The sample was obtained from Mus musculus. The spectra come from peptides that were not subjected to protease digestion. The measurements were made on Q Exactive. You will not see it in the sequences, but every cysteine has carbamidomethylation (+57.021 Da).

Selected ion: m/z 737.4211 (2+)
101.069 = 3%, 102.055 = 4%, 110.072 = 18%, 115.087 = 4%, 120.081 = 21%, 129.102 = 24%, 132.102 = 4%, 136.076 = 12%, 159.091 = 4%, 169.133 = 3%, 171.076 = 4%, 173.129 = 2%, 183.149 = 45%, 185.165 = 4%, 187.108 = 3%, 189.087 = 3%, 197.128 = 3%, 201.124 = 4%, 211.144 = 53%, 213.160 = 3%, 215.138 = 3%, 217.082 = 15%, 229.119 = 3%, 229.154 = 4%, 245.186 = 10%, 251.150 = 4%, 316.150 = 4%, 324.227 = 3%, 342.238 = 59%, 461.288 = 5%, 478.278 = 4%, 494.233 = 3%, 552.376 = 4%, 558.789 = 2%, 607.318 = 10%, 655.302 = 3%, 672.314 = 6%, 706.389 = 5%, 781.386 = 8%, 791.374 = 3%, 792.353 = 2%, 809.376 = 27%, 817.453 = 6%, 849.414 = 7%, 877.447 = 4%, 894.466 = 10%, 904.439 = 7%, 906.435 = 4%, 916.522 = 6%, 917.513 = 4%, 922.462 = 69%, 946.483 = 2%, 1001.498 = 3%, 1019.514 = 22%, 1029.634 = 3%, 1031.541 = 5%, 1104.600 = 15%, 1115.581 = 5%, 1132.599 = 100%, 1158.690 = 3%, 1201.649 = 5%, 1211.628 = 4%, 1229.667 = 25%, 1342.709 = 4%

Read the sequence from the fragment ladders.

Precursor neutral mass is 1472.828 Da (m/z 737.4211, charge state 2+).

Stepping through the y ions from the C-terminus, beginning from water plus a proton (19.018):
y1 132.102: +113.084 = L/I
y2 245.186: +113.084 = L/I
y3 342.238: +97.052 = P
y5 552.376: +210.138 = a mass that would fit L/I + P
y ion 1158.690: +606.314 = residues not identified by this step
Subtract the last y ion from the whole peptide (MH+): 315.14 = residues not identified by this step

We read the b series from the N-terminus, starting from a proton (1.007):
b2 217.082: +216.075 = a mass that would fit D + T, or E + S
b3 316.150: +99.068 = V
b ion 672.314: +356.164 = residues not identified by this step
b ion 809.376: +137.062 = H
b ion 922.462: +113.086 = L/I
b ion 1019.514: +97.052 = P
b ion 1132.599: +113.085 = L/I
Whole peptide (MH+, less water) minus the last b ion: 323.23 = residues not identified by this step

These steps get as far as {216.075}V{356.164}HLPLPLL, leaving the gaps open. Read L as L or I.

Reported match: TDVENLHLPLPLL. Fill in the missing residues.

Gap 216.075 -> TD (216.075)
Gap 356.164 -> ENL (356.170)
Peptide mass: 1472.824 Da (calculated).

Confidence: almost certain
Explained peaks:
- 102.06: E immonium
- 110.07: H immonium
- 132.10: y(1)
- 183.15: internal-LP-CO
- 189.09: a(2)
- 201.12: internal-VE-CO
- 211.14: internal-LP
- 217.08: b(2)
- 229.12: internal-VE
- 245.19: y(2)
- 251.15: internal-LH
- 316.15: b(3)
- 324.23: y(3)-H2O
- 342.24: y(3)
- 461.29: internal-LHLP
- 478.28: internal-NLHL
- 494.23: internal-ENLH
- 552.38: y(5)
- 672.31: b(6)
- 781.39: a(7)
- 791.37: b(7)-H2O
- 792.35: b(7)-NH3
- 809.38: b(7)
- 894.47: a(8)
- 922.46: b(8)
- 1001.50: b(9)-H2O
- 1019.51: b(9)
- 1104.60: a(10)
- 1115.58: b(10)-NH3
- 1132.60: b(10)
- 1158.69: y(10)